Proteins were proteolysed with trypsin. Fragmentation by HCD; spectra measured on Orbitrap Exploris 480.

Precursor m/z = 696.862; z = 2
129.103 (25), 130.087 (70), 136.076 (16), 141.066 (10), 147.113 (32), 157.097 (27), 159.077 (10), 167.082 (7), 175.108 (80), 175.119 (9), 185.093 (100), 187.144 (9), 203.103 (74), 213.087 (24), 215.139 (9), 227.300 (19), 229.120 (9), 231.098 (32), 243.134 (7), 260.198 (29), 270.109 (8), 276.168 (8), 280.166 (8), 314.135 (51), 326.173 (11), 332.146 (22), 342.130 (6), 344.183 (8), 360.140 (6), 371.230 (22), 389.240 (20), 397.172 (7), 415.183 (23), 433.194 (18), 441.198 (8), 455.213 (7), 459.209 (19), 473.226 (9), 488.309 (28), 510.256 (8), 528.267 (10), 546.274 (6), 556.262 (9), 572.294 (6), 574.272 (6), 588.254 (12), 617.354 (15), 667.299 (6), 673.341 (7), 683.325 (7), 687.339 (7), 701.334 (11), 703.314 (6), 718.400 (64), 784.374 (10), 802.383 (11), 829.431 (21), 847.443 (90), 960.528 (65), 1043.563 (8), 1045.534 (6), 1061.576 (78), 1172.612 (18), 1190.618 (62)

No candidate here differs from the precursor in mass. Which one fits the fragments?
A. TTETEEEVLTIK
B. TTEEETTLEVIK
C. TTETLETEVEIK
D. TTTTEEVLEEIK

C, that is, TTETLETEVEIK. b and y ions matched: 8 for A, 7 for B, 14 for C and 5 for D.

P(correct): 99%
Peak annotations:
| m/z | ion |
|---|---|
| 129.103 | y1-H2O+ |
| 130.087 | y1-NH3+ |
| 147.113 | y1+ |
| 175.108 | a2+ |
| 185.093 | b2-H2O+ |
| 187.144 | internal-TL-CO |
| 203.103 | b2+ |
| 213.087 | internal-TE-H2O |
| 215.139 | internal-TL |
| 229.120 | internal-EV |
| 231.098 | internal-TE |
| 243.134 | internal-LE |
| 260.198 | y2+ |
| 314.135 | b3-H2O+ |
| 326.173 | internal-ETL-H2O |
| 332.146 | b3+ |
| 342.130 | internal-ETE-H2O |
| 344.183 | internal-ETL |
| 360.140 | internal-ETE |
| 371.230 | y3-H2O+ |
| 389.240 | y3+ |
| 415.183 | b4-H2O+ |
| 433.194 | b4+ |
| 459.209 | internal-ETEV |
| 473.226 | internal-ETLE |
| 488.309 | y4+ |
| 528.267 | b5-H2O+ |
| 546.274 | b5+ |
| 617.354 | y5+ |
| 718.400 | y6+ |
| 829.431 | y7-H2O+ |
| 847.443 | y7+ |
| 960.528 | y8+ |
| 1043.563 | y9-H2O+ |
| 1061.576 | y9+ |
| 1172.612 | y10-H2O+ |
| 1190.618 | y10+ |